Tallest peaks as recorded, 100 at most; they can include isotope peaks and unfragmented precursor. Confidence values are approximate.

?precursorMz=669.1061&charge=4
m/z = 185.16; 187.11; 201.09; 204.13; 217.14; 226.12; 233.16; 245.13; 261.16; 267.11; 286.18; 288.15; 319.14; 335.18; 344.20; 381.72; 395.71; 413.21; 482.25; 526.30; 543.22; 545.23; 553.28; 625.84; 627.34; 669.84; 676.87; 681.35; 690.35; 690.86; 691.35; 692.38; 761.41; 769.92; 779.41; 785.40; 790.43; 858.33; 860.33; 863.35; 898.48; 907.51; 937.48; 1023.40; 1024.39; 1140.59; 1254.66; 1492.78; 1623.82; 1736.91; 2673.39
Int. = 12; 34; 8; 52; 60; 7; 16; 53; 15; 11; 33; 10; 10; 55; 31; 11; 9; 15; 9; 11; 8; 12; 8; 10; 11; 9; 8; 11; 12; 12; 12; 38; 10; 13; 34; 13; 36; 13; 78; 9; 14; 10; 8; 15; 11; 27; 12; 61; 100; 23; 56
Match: (cam)-FNKPFVFLMIEQNTKSPLFMGK (tentative, 60%); alternatively FNK(cam)PFVFLMIEQNTKSPLFMGK (doubtful, 10%)
The peaks do not settle the modification site.
Precursor neutral mass: 2672.395 Da
Peaks accounted for for the first candidate: 204.13 [y2], 335.18 [y3], 482.25 [y4], 692.38 [y6], 779.41 [y7], 907.51 [y8], 625.84 [y11 2+], 690.35 [y12 2+], 1492.78 [y13], 1623.82 [y14], 1736.91 [y15], 319.14 [b2], 691.35 [b5], 790.43 [b6], 395.71 [b6 2+], 937.48 [b7], 187.11 [y2-NH3], 761.41 [y7-H2O], 553.28 [y10-NH3 2+], 681.35 [y12-H2O 2+], 2673.39 [precursor], 233.16 [internal-FL-CO], 245.13 [internal-PF], 261.16 [internal-FL], 344.20 [internal-PFV]

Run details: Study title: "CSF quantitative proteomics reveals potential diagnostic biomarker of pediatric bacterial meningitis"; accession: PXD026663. Species: Homo sapiens. Sample details: material: cerebrospinal fluid. Peptides were generated by digestion with trypsin. The mass spectrometer was Q Exactive. Processing: isotope clusters collapsed and converted to charge 1; other peaks left as measured.